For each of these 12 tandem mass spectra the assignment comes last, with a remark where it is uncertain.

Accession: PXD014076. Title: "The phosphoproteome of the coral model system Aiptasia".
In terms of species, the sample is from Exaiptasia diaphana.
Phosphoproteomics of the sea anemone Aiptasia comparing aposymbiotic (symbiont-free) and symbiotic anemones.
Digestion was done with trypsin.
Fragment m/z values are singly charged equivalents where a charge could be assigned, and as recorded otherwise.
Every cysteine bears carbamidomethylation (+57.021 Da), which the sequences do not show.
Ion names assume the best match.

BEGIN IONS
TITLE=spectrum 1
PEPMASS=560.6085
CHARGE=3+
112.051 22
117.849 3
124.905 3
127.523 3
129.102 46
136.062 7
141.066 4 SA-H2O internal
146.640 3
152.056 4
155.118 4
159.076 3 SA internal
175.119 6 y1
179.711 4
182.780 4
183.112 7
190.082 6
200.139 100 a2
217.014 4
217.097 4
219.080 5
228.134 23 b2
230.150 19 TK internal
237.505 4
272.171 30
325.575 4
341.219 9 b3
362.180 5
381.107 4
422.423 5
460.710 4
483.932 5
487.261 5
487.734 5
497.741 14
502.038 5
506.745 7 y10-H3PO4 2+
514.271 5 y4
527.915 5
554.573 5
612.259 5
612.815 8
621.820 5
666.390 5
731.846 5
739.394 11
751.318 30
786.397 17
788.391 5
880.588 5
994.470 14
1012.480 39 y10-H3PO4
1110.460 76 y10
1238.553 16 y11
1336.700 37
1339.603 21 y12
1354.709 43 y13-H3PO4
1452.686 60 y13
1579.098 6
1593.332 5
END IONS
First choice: NLLTKPSSS(ph)SATTHR (doubtful, 30%); alternatively NLLTKPSSSS(ph)ATTHR (doubtful, 25%); alternatively NLLTKPSS(ph)SSATTHR (doubtful, 20%); alternatively NLLTKPS(ph)SSSATTHR (doubtful, 5%)

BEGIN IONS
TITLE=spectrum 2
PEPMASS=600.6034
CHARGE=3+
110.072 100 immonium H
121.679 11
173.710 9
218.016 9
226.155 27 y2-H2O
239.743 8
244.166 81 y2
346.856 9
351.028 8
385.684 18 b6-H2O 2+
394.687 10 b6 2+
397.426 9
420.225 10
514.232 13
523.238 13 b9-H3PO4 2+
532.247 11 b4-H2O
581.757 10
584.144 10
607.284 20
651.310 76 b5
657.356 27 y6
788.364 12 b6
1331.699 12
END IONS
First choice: RYETTHSTS(ph)PSQTPK (leaning, 65%); alternatively RYETTHS(ph)TSPSQTPK (doubtful, 15%); alternatively RYETTHST(ph)SPSQTPK (doubtful, 5%)

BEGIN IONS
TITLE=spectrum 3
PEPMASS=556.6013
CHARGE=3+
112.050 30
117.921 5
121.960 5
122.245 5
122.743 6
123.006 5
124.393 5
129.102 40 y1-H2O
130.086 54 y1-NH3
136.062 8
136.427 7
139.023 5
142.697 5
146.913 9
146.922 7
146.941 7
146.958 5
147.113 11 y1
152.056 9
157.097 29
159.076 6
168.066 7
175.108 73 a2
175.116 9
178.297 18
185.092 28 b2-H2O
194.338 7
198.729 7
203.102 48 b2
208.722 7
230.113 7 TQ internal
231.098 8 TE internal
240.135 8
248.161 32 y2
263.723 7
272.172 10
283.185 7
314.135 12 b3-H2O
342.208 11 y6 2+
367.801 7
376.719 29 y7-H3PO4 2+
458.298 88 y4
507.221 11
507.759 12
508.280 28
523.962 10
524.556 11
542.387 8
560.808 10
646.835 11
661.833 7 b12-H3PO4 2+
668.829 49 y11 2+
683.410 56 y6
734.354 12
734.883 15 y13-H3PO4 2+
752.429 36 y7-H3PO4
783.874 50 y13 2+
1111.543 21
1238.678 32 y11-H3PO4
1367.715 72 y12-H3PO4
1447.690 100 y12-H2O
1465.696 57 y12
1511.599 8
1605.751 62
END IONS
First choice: TTETQEKS(ph)PQPLTK (confident, 99%)
Explained intensity: 67%

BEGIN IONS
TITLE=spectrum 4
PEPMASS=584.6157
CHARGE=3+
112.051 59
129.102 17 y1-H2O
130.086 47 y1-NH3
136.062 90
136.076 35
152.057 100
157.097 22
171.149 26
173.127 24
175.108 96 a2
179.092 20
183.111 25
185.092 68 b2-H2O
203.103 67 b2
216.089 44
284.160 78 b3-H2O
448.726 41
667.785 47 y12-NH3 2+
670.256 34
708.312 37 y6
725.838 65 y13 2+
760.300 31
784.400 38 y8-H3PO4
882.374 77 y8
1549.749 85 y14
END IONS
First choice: TTVVQNNLSSGHS(ph)VTK (tentative, 55%); alternatively TTVVQNNLSSGHSVT(ph)K (doubtful, 20%); alternatively TTVVQNNLSS(ph)GHSVTK (doubtful, 5%); alternatively another sequence or form (doubtful, 20%)

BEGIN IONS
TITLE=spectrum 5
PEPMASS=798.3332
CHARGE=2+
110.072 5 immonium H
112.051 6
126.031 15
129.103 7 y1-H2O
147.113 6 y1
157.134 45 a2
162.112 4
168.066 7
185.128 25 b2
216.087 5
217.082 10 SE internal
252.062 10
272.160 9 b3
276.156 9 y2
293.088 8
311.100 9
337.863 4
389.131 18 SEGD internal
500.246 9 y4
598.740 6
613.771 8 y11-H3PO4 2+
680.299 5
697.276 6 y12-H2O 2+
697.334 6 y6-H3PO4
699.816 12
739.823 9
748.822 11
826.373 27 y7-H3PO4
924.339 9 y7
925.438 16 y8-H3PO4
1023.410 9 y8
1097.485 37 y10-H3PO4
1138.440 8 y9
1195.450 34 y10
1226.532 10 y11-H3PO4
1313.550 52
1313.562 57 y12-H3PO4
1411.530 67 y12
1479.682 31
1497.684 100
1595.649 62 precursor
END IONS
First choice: AISEGDVES(ph)QSHEK (fairly confident, 90%); alternatively AISEGDVESQS(ph)HEK (doubtful, 5%)
Explained intensity: 63%

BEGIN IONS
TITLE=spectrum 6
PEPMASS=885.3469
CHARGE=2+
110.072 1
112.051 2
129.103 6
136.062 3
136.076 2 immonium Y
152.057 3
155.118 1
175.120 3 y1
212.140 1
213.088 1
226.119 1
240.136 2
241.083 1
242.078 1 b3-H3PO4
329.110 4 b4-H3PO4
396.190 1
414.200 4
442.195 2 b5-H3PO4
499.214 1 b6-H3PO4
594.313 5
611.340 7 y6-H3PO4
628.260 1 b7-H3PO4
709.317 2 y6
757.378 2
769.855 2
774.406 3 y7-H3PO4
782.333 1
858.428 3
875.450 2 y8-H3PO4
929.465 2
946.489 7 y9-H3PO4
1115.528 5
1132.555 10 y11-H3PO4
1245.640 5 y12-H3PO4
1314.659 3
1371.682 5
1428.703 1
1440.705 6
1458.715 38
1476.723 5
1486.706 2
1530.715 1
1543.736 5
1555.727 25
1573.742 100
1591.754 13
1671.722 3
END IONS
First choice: DS(ph)GSIGEATYPGRGS(ph)R (tentative, 55%); alternatively DSGS(ph)IGEATYPGRGS(ph)R (tentative, 40%)

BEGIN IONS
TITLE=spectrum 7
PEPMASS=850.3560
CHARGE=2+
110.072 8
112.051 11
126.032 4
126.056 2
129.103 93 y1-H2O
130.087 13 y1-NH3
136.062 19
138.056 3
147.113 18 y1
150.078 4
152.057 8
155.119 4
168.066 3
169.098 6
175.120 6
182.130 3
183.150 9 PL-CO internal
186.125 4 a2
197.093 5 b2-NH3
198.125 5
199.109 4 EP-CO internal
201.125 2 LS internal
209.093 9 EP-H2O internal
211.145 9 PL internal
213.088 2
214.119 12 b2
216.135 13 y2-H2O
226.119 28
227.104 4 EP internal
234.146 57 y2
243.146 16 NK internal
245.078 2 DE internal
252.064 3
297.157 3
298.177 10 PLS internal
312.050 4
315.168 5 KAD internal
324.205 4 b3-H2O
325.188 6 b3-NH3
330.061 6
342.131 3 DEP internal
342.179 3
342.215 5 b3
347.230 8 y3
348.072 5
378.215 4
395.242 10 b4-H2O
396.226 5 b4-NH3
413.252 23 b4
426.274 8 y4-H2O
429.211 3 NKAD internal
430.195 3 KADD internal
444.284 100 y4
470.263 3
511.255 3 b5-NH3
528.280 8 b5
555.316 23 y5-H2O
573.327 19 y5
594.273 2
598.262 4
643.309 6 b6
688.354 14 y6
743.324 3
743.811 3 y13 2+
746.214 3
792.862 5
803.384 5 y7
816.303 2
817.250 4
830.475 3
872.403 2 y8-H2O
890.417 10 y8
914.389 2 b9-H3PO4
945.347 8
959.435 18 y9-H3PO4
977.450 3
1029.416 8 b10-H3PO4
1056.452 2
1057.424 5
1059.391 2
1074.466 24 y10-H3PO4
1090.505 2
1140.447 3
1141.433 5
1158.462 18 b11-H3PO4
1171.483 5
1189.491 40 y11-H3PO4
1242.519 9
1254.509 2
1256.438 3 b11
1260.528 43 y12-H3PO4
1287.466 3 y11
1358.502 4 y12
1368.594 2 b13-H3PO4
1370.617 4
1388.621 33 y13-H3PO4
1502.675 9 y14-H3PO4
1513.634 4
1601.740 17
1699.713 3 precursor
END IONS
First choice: VNKADDS(ph)SDDEPLSK (fairly confident, 90%); alternatively VNKADDSS(ph)DDEPLSK (doubtful, 10%)
Explained intensity: 76%

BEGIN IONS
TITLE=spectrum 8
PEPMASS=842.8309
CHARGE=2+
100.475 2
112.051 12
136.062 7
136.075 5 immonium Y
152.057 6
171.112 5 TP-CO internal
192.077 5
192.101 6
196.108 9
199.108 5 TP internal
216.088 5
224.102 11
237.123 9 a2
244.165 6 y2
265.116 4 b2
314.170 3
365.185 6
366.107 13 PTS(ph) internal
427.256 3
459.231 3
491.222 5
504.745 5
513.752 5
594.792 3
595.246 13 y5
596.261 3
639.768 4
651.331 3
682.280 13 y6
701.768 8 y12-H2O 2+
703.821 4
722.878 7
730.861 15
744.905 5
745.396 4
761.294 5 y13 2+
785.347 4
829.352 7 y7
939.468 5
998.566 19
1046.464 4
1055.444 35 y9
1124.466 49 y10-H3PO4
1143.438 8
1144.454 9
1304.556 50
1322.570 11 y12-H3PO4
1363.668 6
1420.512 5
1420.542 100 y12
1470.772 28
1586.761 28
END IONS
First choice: YTPTS(ph)PEFSPSS(ph)PK (leaning, 70%); alternatively YTPTS(ph)PEFSPS(ph)SPK (doubtful, 20%)

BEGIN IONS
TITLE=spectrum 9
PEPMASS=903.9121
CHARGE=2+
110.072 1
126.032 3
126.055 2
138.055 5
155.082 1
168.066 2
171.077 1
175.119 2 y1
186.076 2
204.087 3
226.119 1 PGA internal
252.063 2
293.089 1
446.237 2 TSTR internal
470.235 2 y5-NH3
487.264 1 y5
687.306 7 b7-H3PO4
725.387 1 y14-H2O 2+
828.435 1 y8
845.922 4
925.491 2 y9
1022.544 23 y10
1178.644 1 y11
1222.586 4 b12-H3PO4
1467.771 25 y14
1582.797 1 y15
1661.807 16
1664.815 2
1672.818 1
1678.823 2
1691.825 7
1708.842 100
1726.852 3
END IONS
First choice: GS(ph)DTSTRPPPPFPGASR (leaning, 70%); alternatively GSDTS(ph)TRPPPPFPGASR (doubtful, 15%); alternatively GSDT(ph)STRPPPPFPGASR (doubtful, 5%); alternatively GSDTST(ph)RPPPPFPGASR (doubtful, 5%)

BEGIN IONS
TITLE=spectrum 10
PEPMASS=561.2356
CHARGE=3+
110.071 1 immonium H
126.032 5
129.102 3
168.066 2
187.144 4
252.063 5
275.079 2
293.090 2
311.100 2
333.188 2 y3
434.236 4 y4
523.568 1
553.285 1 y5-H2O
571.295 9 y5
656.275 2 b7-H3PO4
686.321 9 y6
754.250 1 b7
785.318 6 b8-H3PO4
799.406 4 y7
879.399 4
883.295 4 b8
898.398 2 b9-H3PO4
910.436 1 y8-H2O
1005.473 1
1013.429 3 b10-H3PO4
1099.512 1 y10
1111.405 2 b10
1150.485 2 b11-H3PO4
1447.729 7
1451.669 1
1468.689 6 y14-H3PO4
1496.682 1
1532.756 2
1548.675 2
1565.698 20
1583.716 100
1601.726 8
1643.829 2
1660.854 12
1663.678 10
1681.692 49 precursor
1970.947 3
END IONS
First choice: DRSGS(ph)GNELDHTGTR (tentative, 50%); alternatively DRS(ph)GSGNELDHTGTR (tentative, 50%)

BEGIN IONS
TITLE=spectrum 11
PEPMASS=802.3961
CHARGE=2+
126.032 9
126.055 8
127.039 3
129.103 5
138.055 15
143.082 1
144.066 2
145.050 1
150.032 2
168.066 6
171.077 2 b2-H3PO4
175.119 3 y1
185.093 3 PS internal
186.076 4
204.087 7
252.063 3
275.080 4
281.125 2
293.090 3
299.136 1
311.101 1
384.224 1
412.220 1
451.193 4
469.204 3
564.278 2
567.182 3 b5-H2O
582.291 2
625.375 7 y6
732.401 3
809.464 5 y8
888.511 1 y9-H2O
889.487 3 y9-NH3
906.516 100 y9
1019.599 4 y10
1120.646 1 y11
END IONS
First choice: TS(ph)SQTIPPSPGPAKR (tentative, 50%); alternatively T(ph)SSQTIPPSPGPAKR (doubtful, 35%); alternatively TSS(ph)QTIPPSPGPAKR (doubtful, 15%)

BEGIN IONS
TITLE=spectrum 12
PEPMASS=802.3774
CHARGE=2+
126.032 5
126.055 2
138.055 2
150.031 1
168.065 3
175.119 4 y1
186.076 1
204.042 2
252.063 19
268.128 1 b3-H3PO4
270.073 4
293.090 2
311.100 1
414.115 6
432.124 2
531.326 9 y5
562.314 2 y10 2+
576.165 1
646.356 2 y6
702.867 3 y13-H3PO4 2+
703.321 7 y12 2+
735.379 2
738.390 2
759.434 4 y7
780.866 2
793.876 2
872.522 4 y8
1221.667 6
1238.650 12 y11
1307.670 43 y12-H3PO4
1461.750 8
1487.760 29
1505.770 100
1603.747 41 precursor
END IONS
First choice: TPS(ph)DNHLLDTGVVR (confident, 98%)
Explained intensity: 40%